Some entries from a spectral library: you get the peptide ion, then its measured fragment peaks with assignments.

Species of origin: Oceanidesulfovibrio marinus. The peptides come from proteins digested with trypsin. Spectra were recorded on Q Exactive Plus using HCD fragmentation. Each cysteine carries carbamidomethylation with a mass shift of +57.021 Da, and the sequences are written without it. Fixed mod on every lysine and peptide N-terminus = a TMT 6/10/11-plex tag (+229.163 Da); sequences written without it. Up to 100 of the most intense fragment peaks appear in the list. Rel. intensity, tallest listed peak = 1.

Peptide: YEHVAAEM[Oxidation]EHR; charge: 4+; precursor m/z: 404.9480
102.055|0.03 imm(E)
110.071|0.31 imm(H)
112.087|0.03 imm(R-NH3)
115.087|0.03
133.061|0.01
136.076|0.04 imm(Y)
143.081|0.02
143.118|0.02
155.081|0.03
156.592|0.02 y2(2+)
158.092|0.03 y1-NH3
171.112|0.02
171.121|0.03
172.117|0.03
175.090|0.04
175.119|0.20 y1
175.128|0.06
193.639|0.02
201.172|0.04
202.175|0.04
220.526|0.06
229.129|0.11
230.170|0.06 tag ion
247.196|0.02
248.180|0.04
255.144|0.01
257.639|0.04
260.106|0.02
263.191|0.01
283.139|0.02
301.186|0.02
301.667|0.01
312.178|0.06 y2
316.177|0.03
318.147|0.02
326.169|0.02
330.170|0.11 b3(2+)
345.217|0.02
354.544|0.02
359.215|0.09
359.876|0.11
360.199|0.08
365.140|0.02
369.208|0.07
369.244|0.02
376.275|0.03
379.704|0.03 b4(2+)
383.704|0.01
386.705|0.01
388.216|0.04
388.948|0.03 parent-CH4SO(4+)
389.196|0.02 parent-CH4SO(4+) iso1
393.232|0.01 b1
395.707|0.02
396.713|0.04
398.190|0.02 y7-CH4SO(2+)
399.879|0.02
407.742|0.02
415.223|0.05 b5(2+)
422.255|0.06
430.189|0.02 y7(2+)
435.751|0.04
436.252|1.00
440.224|0.02
441.221|0.03 y3
446.214|0.04
447.312|0.02
450.742|0.03 b6(2+)
451.733|0.05
457.251|0.19
464.224|0.09
470.781|0.03
477.322|0.02
480.278|0.02
484.779|0.13
488.597|0.01
494.280|0.02 a2
497.247|0.04
514.273|0.30
521.266|0.02
522.275|0.09 b2
524.258|0.02 y4-CH4SO
537.286|0.02
539.311|0.06
548.246|0.02
553.308|0.04
565.271|0.03
581.818|0.02
605.381|0.06
629.358|0.02
631.340|0.02 a3
636.310|0.21
638.308|0.04
639.319|0.08
640.317|0.11
651.330|0.06
653.298|0.01 b9(2+)
659.333|0.05 b3
717.421|0.02
871.497|0.02
P(correct): 99%

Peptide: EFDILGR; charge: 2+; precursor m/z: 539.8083
100.051|0.05
102.055|0.03 imm(E)
104.053|0.03
110.071|0.31
112.087|0.12 imm(R-NH3)
113.071|0.03
115.087|0.04
116.071|0.08
120.081|0.19 imm(F)
134.947|0.04
134.954|0.05
136.076|0.11
149.045|0.16
150.043|0.04
151.042|0.07
157.108|0.04 y1-H2O
158.092|0.28 y1-NH3
166.061|0.11
167.055|0.23
168.055|0.08
169.052|0.11
169.096|0.03
172.108|0.07
173.091|0.03
175.119|0.63 y1
176.159|0.03
188.159|0.04
198.087|0.04
199.180|0.03
209.139|0.05
215.114|0.27 y2-NH3
220.108|0.06
220.890|0.05
223.063|0.07
224.063|0.04
225.060|0.03
230.170|0.45 tag ion
232.140|0.10 y2
237.134|0.16
239.094|0.05
241.091|0.04
248.180|0.47
262.151|0.03
272.171|0.03
281.051|0.06
282.050|0.08
283.047|0.12
284.047|0.07
294.155|0.03
299.061|0.35
300.061|0.48
301.058|0.71
303.055|0.09
328.197|0.10 y3-NH3
331.217|0.09 a1
343.252|0.03
345.223|0.05 y3
345.976|0.04
346.972|0.10
359.212|0.22 b1
360.028|0.06
361.025|0.10
365.237|0.03
376.275|0.18
413.264|0.11
416.035|0.05
417.034|0.13
418.034|0.32
419.031|0.09
421.257|0.06
433.296|0.05
440.306|0.08
458.308|0.85 y4
472.295|0.04
475.224|0.03
481.794|0.08
489.359|0.03
489.787|0.15
506.106|0.04
506.281|0.07 b2
521.802|0.04
530.803|0.09 parent-H2O(2+)
555.328|0.09 y5-H2O
573.336|0.04 y5
574.297|0.05
594.336|0.03
620.306|0.03
620.848|0.04
621.307|1.00 b3
720.402|0.16 y6
734.391|0.36 b4
750.387|0.12
830.465|0.06
841.508|0.13
847.476|0.16 b5
849.444|0.08
903.453|0.04
904.496|0.08 b6
918.473|0.03
920.483|0.33
P(correct): 99%

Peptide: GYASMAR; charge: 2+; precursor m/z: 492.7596
104.053|0.16 imm(M)
110.067|0.02
110.071|0.33
112.087|0.13 imm(R-NH3)
114.066|0.06
115.087|0.06
116.071|0.09
123.186|0.03
123.192|0.03
136.075|0.06 imm(Y)
149.023|0.03
157.108|0.04 y1-H2O
158.092|0.25 y1-NH3
173.149|0.02
175.119|0.94 y1
176.159|0.02
181.108|0.06
186.123|0.03
188.159|0.04
209.103|0.11
220.462|0.09
223.107|0.02
229.129|0.15 y2-NH3
230.170|0.30 tag ion
245.180|0.09
246.155|0.07 y2
247.176|0.02
247.196|0.02
248.180|1.00
255.144|0.04
262.129|0.02
272.171|0.39
273.211|0.03
280.139|0.02
287.191|0.05 b1
301.206|0.02
331.215|0.03
345.194|0.03
360.168|0.03 y3-NH3
362.681|0.02
365.237|0.02
376.275|0.03
377.195|0.03 y3
377.249|0.02
391.202|0.04
402.246|0.02
403.981|0.02
409.718|0.02
420.990|0.03
421.991|0.09
422.258|0.03 a2
422.989|0.02
444.299|0.04
450.253|0.06 b2
459.297|0.06
460.293|0.09
460.788|0.03
461.252|0.03
461.294|0.28
464.258|0.03
471.247|0.03
474.268|0.16
477.753|0.02
478.257|0.02
479.935|0.06
480.268|0.04
483.253|0.02
483.753|0.08 parent-H2O(2+)
483.789|0.02
487.767|0.03
521.291|0.07 b3
523.945|0.03
524.280|0.02
533.277|0.03
533.612|0.03
535.263|0.04 y5
580.326|0.02 a4
590.312|0.08 b4-H2O
608.323|0.27 b4
672.275|0.04
676.334|0.03
678.332|0.04
693.370|0.03
698.327|0.03 y6
711.370|0.08 a5
712.361|0.02
714.397|0.21
721.350|0.03 b5-H2O
737.405|0.02
739.364|0.24 b5
755.347|0.08
776.480|0.05
782.404|0.02 a6
809.364|0.03
810.399|0.11 b6
812.363|0.02
825.365|0.03
826.384|0.24
828.386|0.27
847.517|0.05
P(correct): 99%

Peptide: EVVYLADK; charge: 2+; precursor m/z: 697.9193
101.071|0.03
102.056|0.02 imm(E)
110.072|0.16
120.081|0.06
133.043|0.02
136.076|0.08 imm(Y)
156.077|0.03
157.097|0.03
158.093|0.02
159.133|0.03
167.056|0.02
173.150|0.06
174.475|0.05
174.484|0.03
174.600|0.02
175.119|0.21
175.156|0.05
176.159|0.07
188.160|0.04
212.103|0.03
221.085|0.03
221.322|0.06
225.043|0.04
229.167|0.03
230.170|0.89 tag ion
232.141|0.04
235.119|0.02
239.095|0.07
248.181|0.18
253.129|0.04
282.179|0.03
295.104|0.03
299.062|0.04
301.243|0.02
313.244|0.03
315.259|0.06
331.218|0.12 a1
343.253|0.09
359.212|0.41 b1
367.230|0.04
369.123|0.03
375.274|0.03
376.275|1.00 y1
410.286|0.02
414.292|0.04
420.222|0.02
430.286|0.12 a2
433.298|0.03
456.340|0.03
458.280|0.37 b2
466.297|0.05
473.328|0.13
489.362|0.04
491.302|0.14 y2
504.337|0.03
529.358|0.04 a3
533.279|0.03
539.340|0.03 b3-H2O
542.794|0.03
557.349|0.39 b3
562.339|0.24 y3
583.836|0.02
589.320|0.02
626.376|0.05
643.854|0.04
652.426|0.02
653.373|0.08
656.847|0.03
657.372|0.02
662.425|0.02
664.860|0.02
665.358|0.14
666.843|0.09
675.425|0.22 y4
677.054|0.04
677.387|0.14
679.437|0.03
687.871|0.04
688.915|0.07 parent-H2O(2+)
720.413|0.23 b4
741.473|0.06
775.459|0.02
780.469|0.04
820.417|0.02
833.497|0.15 b5
838.487|0.24 y5
866.428|0.02
904.532|0.08 b6
937.556|0.18 y6
968.045|0.02
979.510|0.02
1019.560|0.25 b7
1036.624|0.12 y7
1053.525|0.02
1165.673|0.06
1221.658|0.02
1236.705|0.16
1237.710|0.19
1239.715|0.14
1240.715|0.15
P(correct): 99%

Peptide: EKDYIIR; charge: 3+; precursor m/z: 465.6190
100.076|0.12
102.055|0.06 imm(E)
110.071|0.72
112.087|0.06 imm(R-NH3)
115.087|0.11
116.071|0.11
116.486|0.05
120.081|0.20
136.075|0.25 imm(Y)
156.076|0.05
157.133|0.07
158.092|0.14 y1-NH3
167.055|0.05
173.149|0.06
175.119|0.97 y1
176.159|0.08
183.149|0.08
188.159|0.05
210.025|0.09
221.267|0.27
223.063|0.05
228.172|0.05
230.158|0.06
230.170|0.64 tag ion
237.061|0.08
248.180|0.80
255.145|0.05
262.154|0.07
271.175|0.12 y2-NH3
301.206|0.13
317.201|0.06
327.682|0.18
331.217|0.05 a1
344.014|0.08
346.264|0.04
358.230|0.05
359.028|0.05
359.212|0.14 b1
360.028|0.18
360.555|0.05
361.025|0.38
362.025|0.63
363.022|0.16
376.275|0.28
384.754|0.10
406.199|0.08
409.716|0.05
415.249|0.11
416.252|0.72 b3(2+)
420.248|0.12
425.051|0.04
430.087|0.06
432.085|0.37
433.297|0.09
447.312|0.07
448.119|0.06
450.223|0.15
451.278|0.07
456.253|0.06
460.222|0.07
489.359|0.07
490.836|0.05
497.278|0.06
497.783|0.39 b4(2+)
499.305|0.06
504.332|0.05
504.833|0.13
505.328|0.05
517.308|0.07
518.821|0.11 y6(2+)
519.798|0.08
520.309|0.05
528.334|0.13
532.364|0.05
540.329|0.30
542.313|0.05
552.827|0.09
552.977|0.12
553.646|0.04
554.325|0.50 b5(2+)
555.854|0.04
564.349|0.35 y4
565.832|0.08
574.840|0.29
583.341|0.10
583.844|0.10
584.357|0.12
595.341|0.10
610.347|0.07
610.866|0.20 b6(2+)
611.858|0.08
618.859|0.47
619.361|0.83
619.869|1.00
634.371|0.05
635.868|0.04
636.359|0.04
674.371|0.06
1080.604|0.08
1199.112|0.04
P(correct): 90%